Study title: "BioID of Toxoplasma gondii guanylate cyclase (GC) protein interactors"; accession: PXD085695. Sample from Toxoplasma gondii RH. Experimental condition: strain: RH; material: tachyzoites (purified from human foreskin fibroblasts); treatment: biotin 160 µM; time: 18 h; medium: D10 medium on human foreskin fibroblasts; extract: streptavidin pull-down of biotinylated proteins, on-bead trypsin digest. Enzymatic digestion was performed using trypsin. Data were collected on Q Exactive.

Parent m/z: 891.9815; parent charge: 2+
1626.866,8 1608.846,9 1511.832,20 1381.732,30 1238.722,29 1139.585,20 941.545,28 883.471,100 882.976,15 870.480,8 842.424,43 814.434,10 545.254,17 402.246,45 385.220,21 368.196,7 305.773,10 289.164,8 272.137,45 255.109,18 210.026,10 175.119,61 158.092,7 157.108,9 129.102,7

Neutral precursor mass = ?
With 1.00728 as the proton mass, (m/z − 1.00728) × 2 = 1781.948 Da.

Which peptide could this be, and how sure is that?
RDLC(+57.02)PTVPSLIELNR (confidence 99%)

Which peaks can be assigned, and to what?
y1-H2O at 157.11, y1-NH3 at 158.09, y1 at 175.12, b2-NH3 at 255.11, b2 at 272.14, y2 at 289.16, b3-NH3 at 368.20, b3 at 385.22, y3 at 402.25, b4 at 545.25, b7 at 842.42, prec-H2O++ at 882.98, prec-NH3++ at 883.47, y8 at 941.55, b10 at 1139.59, y11 at 1238.72, b12 at 1381.73, y13 at 1511.83, b14 at 1608.85, y14 at 1626.87